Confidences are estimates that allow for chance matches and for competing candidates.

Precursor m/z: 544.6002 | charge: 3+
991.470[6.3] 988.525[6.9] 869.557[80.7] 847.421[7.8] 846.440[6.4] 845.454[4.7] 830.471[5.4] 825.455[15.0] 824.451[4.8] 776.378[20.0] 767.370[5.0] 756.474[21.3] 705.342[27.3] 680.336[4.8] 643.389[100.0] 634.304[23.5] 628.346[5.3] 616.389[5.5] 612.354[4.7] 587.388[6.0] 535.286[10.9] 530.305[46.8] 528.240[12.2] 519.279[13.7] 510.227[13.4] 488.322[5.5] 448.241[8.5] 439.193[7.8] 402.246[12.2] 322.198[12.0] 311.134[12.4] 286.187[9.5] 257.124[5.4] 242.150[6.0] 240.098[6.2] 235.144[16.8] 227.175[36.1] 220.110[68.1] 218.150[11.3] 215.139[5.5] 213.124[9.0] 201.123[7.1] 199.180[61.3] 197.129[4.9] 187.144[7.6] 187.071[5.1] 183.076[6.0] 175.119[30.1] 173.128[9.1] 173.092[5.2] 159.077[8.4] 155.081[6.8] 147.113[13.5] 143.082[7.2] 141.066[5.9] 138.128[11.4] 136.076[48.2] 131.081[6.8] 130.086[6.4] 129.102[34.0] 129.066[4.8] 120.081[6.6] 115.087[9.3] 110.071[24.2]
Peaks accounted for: y1-H2O (129.102); y7 (705.342); y6 (634.304); y8 (776.378); y5 (519.279); y1 (147.113); b5-H2O (510.227); b3-H2O (311.134); b5 (528.240); y2 (218.150); y4 (448.241); b4-H2O (439.193); y9 (847.421); y2-NH3 (201.123); y1-NH3 (130.086); y11 (991.470); b2-H2O (183.076); internal ALG (242.150); a2 (173.092); b8-H2O (767.370); b7-H2O (680.336)
Top candidate: EAQQALGSAAADATEAK (0.99)
Mods: none
Molecular formula: C66H110N20O28
Calculated monoisotopic mass: 1630.7798 Da
Precursor error: -0.7 ppm
Matched intensity: 25%
Bonds covered: 10 of 16
Protein match: Laminin subunit gamma-1 (LAMC1, P11047)
Residues: 1407-1423
Taxon: Homo sapiens
Stretches of unproven order: E1-A5, G7-S8, T14-E15

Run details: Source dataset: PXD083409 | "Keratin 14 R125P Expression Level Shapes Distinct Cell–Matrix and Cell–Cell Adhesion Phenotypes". Sample organism: Homo sapiens. Sample conditions: material: integrin adhesion complexes from keratinocytes; time: 72 h culture; extract: DTBP-crosslinked integrin adhesion complex isolation, in-gel trypsin digestion. The proteins had been digested by trypsin. The mass spectrometer used for acquisition was Q Exactive HF.